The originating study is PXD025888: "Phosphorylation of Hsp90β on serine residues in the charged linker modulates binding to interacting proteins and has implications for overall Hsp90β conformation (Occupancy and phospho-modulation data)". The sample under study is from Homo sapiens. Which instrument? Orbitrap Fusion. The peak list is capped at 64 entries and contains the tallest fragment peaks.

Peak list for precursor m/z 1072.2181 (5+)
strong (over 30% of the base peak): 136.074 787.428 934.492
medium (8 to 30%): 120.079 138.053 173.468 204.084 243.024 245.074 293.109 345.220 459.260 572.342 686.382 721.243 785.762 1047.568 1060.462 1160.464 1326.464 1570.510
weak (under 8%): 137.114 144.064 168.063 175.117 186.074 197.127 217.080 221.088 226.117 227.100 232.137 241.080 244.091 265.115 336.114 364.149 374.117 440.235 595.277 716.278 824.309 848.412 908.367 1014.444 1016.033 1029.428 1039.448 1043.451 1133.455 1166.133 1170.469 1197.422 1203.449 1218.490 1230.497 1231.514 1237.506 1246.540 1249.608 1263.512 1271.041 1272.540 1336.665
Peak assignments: none made
Plausible peptides: no reliable match